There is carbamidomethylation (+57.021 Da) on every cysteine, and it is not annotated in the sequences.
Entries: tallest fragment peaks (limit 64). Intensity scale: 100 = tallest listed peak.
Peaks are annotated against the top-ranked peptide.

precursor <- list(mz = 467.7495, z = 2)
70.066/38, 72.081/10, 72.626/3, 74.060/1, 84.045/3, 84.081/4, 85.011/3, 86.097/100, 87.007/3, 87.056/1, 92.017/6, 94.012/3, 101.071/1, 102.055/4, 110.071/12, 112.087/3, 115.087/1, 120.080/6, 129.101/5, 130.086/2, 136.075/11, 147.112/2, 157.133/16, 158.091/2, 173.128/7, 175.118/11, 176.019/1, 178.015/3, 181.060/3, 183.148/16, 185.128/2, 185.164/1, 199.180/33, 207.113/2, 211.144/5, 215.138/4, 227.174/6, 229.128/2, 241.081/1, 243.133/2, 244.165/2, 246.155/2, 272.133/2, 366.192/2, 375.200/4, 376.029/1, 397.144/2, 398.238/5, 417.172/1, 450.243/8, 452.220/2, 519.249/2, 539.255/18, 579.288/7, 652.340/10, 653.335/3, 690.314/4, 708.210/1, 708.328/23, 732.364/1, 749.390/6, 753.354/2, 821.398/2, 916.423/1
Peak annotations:
ion	m/z
y1 +R	175.118
y2 +A	246.155
y4 +GF	450.243
y5 +E	579.288
y6 +E	708.328
b2 +LI	227.174
y1-NH3	158.091
y2-NH3	229.128
y6-H2O	690.314
a2	199.180
IE-CO internal	215.138
IE internal	243.133
immonium E-H2O	84.045
immonium L/I	86.097
immonium E	102.055
immonium R-NH3	112.087
immonium F	120.080
Proposed peptides:
* LIEEGFAR 98%
PTMs: none
Formula: C42H67N11O13
Precursor mass error: -8.1 ppm
Intensity explained: 49%
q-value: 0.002
Source protein: Putative DNA recombination protein RmuC (NITMOv2_0415, A0A0K2G795)
Location: 345-352
Residues whose order the peaks leave open: G5-F6

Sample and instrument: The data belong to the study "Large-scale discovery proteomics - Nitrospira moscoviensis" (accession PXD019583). The sample material stems from Nitrospira moscoviensis. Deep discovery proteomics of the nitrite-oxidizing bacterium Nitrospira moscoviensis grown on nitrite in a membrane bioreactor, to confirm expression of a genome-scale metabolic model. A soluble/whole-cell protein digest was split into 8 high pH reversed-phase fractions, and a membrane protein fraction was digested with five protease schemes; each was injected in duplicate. Experimental condition: run type: fraction series; strain: M-1; genome: NZ_CP011801.1; material: cells; medium: NOB mineral salts medium with nitrite; setting: membrane bioreactor, steady state; extract: soluble protein fraction, high pH reversed-phase fractionated; fraction: high pH fraction 3. The proteins had been digested by trypsin. Measurements were performed with Q Exactive as the instrument.